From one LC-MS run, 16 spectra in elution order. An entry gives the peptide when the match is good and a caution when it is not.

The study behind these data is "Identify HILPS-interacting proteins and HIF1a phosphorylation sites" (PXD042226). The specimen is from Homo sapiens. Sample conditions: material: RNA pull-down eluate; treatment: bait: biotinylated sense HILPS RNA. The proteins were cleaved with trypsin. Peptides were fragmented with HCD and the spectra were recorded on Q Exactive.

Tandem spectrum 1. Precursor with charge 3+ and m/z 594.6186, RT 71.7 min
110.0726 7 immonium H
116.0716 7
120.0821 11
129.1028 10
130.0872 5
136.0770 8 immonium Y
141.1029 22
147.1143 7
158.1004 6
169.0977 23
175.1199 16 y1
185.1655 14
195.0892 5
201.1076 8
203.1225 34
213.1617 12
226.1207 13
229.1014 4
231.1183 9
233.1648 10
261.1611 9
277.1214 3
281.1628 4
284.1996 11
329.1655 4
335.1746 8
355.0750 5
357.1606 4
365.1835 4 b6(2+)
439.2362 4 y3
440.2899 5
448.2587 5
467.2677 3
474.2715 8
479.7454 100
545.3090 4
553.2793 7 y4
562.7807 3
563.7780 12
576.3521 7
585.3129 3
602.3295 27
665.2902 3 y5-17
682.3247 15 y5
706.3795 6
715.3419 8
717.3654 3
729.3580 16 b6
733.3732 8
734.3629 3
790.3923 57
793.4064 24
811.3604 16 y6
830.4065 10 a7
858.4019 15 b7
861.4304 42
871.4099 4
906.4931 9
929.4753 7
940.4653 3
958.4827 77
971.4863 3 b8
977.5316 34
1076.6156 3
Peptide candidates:
* VVHSYE(+14.02)ELEENYTR | speculative

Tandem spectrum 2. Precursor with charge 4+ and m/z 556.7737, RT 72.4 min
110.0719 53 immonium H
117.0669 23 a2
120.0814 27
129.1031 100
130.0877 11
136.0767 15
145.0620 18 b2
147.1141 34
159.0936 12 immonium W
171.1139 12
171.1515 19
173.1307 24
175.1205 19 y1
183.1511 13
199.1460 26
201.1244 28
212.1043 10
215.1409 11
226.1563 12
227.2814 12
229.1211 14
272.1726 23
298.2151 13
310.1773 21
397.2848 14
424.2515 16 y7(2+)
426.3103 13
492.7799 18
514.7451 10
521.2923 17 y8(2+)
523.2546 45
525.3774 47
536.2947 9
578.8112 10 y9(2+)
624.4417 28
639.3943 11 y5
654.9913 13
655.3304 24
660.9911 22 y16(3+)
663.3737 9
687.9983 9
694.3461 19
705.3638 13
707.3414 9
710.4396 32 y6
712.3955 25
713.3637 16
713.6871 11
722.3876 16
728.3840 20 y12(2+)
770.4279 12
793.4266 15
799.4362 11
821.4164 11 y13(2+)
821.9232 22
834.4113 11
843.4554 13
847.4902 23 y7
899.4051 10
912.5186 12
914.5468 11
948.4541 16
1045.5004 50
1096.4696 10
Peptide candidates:
* SGVSDHWALDDH(+57.02)HALHLTR | tentative
* SGVSDHWALDD(+57.02)HHALHLTR | speculative

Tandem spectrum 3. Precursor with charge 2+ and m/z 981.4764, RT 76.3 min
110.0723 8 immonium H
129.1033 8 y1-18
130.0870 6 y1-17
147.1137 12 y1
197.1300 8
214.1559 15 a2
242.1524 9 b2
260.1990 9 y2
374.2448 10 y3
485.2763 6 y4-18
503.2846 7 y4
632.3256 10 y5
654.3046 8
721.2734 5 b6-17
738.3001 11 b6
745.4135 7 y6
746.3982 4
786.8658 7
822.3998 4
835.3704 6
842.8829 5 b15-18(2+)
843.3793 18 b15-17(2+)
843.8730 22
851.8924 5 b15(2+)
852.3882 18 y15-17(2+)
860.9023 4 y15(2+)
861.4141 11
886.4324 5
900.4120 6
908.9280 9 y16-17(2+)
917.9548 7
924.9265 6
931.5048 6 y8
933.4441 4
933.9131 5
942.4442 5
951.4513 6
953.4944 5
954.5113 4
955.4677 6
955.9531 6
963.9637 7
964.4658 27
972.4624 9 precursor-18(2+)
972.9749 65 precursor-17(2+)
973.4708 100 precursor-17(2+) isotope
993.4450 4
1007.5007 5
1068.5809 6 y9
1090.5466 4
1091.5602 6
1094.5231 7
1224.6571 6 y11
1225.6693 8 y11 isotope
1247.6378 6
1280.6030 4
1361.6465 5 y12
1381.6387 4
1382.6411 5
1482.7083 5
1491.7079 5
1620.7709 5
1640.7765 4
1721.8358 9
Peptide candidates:
* QLTEEDGVHSVIEENIK, carrying a sodium ion in place of a proton (+21.982 Da) at an undetermined site | good
From protein: Acetyl-CoA carboxylase 1 (ACACA, Q13085)
Location: 2277-2293

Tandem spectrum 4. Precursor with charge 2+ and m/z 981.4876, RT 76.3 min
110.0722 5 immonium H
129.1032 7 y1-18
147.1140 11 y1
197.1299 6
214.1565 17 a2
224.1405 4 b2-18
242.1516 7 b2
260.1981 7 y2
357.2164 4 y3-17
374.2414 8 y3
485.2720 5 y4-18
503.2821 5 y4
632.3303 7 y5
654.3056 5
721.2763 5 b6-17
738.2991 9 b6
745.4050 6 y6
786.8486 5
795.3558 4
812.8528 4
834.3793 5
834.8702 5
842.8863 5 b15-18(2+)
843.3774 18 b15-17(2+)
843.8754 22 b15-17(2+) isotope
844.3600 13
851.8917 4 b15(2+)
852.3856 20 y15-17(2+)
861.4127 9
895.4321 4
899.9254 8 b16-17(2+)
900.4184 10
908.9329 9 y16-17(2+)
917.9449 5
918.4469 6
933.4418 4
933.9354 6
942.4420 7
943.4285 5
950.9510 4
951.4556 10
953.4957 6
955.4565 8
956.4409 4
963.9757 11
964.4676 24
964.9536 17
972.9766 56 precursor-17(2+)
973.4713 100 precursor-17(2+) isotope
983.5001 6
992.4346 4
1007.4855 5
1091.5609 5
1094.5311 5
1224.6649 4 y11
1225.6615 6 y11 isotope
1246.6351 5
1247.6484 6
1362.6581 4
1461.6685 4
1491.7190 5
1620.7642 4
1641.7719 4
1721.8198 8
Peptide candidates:
* QLTEEDGVHSVIEENIK and a sodium ion in place of a proton (+21.982 Da), position not fixed by the fragments | good
From protein: Acetyl-CoA carboxylase 1 (ACACA, Q13085)
Location: 2277-2293

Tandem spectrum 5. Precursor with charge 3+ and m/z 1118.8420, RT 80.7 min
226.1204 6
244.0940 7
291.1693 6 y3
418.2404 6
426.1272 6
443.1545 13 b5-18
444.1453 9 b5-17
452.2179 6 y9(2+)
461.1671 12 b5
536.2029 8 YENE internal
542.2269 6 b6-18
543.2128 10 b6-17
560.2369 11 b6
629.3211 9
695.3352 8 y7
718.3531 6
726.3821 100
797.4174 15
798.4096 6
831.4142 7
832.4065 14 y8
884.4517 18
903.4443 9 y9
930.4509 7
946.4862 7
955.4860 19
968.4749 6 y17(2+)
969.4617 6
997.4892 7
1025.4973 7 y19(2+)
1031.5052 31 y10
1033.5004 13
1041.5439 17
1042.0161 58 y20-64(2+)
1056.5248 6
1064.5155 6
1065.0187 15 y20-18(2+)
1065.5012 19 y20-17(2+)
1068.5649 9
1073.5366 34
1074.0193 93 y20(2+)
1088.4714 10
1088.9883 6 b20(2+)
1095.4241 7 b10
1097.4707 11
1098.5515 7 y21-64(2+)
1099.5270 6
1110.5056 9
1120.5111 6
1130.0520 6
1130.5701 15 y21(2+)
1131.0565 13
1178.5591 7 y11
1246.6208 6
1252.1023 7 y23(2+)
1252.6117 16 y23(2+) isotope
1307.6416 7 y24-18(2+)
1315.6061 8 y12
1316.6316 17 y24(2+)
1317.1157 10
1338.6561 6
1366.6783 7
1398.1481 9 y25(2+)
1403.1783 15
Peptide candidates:
* SGNSDVYENEIPGGQYTN(+0.98)LHFQAHSM(+15.99)GLGSK | tentative
* SGNSDVYENEIPGGQ(+0.98)YTNLHFQAHSM(+15.99)GLGSK | speculative

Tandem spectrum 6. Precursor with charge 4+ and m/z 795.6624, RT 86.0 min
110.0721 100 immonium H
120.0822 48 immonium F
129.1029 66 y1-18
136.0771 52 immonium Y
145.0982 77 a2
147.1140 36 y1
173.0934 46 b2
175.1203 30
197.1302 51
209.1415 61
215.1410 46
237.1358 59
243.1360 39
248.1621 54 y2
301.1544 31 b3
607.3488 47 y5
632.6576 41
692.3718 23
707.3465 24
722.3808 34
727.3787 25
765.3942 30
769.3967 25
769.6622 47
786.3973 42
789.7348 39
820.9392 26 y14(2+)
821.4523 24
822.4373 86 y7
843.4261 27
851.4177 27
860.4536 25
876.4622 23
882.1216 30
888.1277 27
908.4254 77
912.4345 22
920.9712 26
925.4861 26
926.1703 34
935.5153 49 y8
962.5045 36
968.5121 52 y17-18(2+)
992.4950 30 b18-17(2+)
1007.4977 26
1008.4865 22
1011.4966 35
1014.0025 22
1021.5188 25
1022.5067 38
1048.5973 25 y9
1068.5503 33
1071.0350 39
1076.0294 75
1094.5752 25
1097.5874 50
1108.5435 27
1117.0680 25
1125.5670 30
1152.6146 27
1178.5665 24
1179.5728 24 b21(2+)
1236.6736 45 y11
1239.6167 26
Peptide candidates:
* TAQIMFQAYGDKQGPLH(+57.02)GMLINTPYVTK | speculative
* TAQIMFQAYGDK(+57.02)QGPLHGMLINTPYVTK | speculative

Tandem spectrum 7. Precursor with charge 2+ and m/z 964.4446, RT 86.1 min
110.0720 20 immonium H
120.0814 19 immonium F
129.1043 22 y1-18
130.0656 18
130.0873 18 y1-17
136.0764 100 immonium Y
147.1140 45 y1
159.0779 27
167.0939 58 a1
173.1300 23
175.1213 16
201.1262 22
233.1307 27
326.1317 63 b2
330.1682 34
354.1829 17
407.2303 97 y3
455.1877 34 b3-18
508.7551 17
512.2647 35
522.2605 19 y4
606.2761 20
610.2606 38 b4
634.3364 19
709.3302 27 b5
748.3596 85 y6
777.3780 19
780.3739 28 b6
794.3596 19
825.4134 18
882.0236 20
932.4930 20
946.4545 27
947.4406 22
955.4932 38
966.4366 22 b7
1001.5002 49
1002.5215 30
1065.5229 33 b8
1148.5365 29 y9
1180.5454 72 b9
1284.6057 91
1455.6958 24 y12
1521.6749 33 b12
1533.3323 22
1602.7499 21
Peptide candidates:
* H(+57.02)MFHVAWVDPEDPYK | tentative
* (+57.02)-HMFHVAWVDPEDPYK | speculative
* HM(+57.02)FHVAWVDPEDPYK | speculative

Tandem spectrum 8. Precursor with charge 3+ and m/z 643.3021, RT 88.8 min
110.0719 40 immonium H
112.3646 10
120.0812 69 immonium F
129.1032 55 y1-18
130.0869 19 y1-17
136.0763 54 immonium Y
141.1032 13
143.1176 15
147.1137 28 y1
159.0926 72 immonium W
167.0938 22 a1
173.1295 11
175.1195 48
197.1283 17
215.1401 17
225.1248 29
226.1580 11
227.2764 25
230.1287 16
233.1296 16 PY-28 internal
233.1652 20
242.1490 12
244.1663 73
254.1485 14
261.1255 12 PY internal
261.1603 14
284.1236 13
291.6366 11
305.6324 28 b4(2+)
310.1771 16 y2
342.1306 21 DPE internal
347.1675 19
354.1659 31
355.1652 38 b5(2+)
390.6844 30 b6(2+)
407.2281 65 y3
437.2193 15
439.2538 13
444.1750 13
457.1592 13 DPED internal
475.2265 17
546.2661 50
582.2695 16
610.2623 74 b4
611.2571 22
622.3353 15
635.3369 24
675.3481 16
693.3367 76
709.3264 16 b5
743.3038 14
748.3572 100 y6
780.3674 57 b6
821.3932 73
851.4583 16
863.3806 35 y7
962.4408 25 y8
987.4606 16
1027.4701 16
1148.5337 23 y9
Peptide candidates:
* H(+57.02)MFHVAWVDPEDPYK | speculative
* HMFH(+57.02)VAWVDPEDPYK | speculative
* (+57.02)-HMFHVAWVDPEDPYK | speculative
* HM(+57.02)FHVAWVDPEDPYK | speculative

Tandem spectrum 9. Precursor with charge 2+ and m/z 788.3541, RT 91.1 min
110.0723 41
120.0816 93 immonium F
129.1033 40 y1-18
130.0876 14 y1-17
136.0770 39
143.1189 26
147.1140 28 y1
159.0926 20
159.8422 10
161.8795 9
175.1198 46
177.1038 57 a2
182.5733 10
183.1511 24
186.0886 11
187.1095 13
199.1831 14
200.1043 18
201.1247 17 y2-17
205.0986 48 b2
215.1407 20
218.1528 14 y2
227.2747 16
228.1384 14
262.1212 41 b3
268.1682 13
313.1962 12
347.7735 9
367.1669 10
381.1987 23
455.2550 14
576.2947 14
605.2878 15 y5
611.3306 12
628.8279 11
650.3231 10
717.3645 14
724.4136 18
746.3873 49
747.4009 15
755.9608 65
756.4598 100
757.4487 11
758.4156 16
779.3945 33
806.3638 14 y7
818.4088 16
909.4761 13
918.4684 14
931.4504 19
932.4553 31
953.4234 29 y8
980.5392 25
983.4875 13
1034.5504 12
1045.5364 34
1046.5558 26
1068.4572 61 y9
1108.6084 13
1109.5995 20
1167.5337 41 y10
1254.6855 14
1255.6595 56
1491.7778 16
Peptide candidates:
* GFGFVDFNSEE(+14.02)DAK | tentative
* GFGFVDFNSE(+14.02)EDAK | tentative
* GFGFVDFNSEED(+14.02)AK | speculative
From protein: Nucleolin (NCL, P19338)
Location: 611-624

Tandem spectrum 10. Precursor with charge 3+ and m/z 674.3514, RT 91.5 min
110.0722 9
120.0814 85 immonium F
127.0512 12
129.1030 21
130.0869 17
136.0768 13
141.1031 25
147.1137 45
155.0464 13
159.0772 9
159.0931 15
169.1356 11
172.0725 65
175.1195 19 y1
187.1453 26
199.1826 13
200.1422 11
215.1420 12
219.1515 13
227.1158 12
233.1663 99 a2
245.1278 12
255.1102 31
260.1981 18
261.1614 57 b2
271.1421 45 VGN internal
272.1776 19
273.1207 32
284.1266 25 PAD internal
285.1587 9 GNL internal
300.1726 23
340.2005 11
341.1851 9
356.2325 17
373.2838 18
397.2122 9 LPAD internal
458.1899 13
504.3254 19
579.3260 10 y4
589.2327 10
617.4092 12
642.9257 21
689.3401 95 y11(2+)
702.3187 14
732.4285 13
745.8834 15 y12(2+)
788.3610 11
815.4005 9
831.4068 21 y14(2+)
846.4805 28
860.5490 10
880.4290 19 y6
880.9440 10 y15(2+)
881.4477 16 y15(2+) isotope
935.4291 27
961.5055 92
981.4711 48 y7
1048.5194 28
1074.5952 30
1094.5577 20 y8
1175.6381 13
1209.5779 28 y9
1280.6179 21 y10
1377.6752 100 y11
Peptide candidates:
* LFVGNLPADITE(+57.02)DEFKR | tentative
* LFVGNLPADITED(+57.02)EFKR | speculative

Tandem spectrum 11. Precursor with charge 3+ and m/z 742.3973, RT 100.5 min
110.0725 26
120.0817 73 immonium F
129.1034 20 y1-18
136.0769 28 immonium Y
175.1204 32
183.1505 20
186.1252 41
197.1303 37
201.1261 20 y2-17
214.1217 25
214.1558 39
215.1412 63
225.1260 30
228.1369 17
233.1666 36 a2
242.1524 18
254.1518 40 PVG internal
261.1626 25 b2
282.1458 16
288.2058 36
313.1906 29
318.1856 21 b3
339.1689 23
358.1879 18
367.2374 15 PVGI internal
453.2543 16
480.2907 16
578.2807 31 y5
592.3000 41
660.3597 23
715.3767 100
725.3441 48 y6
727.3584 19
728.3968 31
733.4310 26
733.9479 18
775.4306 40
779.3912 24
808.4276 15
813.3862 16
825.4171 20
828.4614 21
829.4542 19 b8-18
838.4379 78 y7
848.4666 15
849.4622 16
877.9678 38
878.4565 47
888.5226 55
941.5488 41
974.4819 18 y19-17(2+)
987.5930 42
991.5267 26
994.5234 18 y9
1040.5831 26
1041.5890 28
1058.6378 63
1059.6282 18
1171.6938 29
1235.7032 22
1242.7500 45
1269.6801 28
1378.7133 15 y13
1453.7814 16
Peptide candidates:
* IFGYPVGIVGNNGVLFSE(+57.02)SAK | speculative

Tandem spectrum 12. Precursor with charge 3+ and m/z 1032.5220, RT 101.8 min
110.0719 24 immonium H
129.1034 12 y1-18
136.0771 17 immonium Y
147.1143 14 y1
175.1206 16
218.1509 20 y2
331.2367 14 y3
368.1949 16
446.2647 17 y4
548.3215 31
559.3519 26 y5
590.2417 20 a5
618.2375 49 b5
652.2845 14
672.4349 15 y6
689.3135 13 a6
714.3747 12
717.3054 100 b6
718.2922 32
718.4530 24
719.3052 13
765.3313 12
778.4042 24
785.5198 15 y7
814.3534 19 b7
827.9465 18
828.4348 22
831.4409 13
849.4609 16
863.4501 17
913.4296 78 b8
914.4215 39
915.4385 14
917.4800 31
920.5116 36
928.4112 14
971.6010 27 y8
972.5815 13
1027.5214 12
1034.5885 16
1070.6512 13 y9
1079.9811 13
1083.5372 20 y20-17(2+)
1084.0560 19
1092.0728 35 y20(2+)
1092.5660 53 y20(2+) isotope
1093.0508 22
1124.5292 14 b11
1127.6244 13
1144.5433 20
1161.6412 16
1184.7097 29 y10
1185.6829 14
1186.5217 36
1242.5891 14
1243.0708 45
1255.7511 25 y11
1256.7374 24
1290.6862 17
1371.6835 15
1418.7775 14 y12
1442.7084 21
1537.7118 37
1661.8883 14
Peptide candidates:
* MADHYVPVPGGPNNNNYANVE(+57.02)LILDIAK | fair

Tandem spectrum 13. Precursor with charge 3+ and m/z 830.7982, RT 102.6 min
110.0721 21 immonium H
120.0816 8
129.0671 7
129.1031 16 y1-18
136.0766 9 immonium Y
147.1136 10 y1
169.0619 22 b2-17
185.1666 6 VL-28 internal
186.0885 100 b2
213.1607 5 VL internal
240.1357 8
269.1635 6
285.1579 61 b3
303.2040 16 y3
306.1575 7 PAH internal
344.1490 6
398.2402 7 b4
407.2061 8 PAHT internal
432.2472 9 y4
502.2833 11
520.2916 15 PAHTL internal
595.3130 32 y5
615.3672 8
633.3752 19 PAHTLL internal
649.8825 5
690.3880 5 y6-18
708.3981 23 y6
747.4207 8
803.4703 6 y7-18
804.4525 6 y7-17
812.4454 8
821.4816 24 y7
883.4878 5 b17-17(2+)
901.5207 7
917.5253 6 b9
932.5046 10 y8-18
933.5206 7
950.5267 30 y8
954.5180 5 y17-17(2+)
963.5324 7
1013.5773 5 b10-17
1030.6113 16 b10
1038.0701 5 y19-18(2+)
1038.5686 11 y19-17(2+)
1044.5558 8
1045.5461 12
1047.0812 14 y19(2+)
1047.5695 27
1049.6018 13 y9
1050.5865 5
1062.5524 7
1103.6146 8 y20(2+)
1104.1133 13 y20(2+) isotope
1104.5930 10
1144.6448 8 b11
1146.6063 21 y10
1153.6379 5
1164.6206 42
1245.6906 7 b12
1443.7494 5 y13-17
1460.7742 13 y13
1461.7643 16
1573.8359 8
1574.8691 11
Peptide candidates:
* GQVLPAHTLLNTVD(-18.01)VELIYEGVK | tentative
* GQVLPAHTLLNT(-18.01)VDVELIYEGVK | speculative
From protein: Acetyl-CoA carboxylase 1 (ACACA, Q13085)
Location: 658-680

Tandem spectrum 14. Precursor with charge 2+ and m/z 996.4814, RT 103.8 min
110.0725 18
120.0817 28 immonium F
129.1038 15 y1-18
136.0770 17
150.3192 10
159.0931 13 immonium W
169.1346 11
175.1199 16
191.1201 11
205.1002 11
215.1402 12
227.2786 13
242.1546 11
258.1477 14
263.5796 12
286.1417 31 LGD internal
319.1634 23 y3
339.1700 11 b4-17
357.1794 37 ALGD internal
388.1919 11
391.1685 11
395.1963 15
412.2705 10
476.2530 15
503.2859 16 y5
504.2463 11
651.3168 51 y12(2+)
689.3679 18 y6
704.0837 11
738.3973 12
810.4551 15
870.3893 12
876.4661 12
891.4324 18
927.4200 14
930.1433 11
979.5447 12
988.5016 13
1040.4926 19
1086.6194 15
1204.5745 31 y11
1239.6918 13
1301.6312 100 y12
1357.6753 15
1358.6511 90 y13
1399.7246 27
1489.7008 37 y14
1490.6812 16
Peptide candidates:
* NGIAFMGPPSQ(+0.98)AMWALGDK | good
Calculated monoisotopic mass: 1990.9281 Da
Error: +10.1 ppm
Bond coverage: 7 of 18
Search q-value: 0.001
From protein: Acetyl-CoA carboxylase 1 (ACACA, Q13085)
Location: 225-243
Residues whose order the peaks leave open: N1-F5, P9-M13, A15-L16, G17-K19

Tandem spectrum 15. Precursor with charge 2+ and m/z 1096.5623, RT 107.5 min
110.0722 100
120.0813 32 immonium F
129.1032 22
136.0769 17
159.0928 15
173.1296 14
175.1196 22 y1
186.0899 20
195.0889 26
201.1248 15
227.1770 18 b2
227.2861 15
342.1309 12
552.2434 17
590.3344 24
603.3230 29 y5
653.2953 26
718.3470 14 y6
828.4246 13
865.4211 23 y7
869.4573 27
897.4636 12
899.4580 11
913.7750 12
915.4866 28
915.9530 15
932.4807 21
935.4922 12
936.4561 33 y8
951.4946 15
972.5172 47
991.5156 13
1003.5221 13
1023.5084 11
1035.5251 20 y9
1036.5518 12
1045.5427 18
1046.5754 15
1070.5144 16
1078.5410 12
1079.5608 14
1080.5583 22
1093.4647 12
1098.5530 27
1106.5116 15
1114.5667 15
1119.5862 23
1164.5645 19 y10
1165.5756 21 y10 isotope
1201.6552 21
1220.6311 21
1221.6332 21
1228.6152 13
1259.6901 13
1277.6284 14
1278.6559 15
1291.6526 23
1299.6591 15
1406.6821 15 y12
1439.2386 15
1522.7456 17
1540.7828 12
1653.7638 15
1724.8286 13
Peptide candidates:
* LLLEAMDELEVAFN(+0.98)NTNVR | good
Calculated monoisotopic mass: 2191.0831 Da
Error: +12.3 ppm
Bond coverage: 9 of 18
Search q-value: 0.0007
From protein: Acetyl-CoA carboxylase 1 (ACACA, Q13085)
Location: 1449-1467
Residues whose order the peaks leave open: L3-D7, E8-L9, N15-V18

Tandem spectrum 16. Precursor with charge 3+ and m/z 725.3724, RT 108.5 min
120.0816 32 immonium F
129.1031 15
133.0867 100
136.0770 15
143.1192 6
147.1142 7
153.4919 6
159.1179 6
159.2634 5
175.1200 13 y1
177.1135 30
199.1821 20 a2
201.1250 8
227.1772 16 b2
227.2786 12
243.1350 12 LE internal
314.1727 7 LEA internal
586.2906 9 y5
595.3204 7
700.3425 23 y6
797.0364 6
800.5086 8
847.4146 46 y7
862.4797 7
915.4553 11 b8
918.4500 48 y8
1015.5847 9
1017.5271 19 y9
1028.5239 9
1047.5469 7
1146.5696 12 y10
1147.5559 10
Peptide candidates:
* LLLEAMDELEVAFNN(-17.03)TNVR | speculative
* LLLEAMDELEVAFNNTN(-17.03)VR | speculative
* LLLEAMDELEVAFN(-17.03)NTNVR | speculative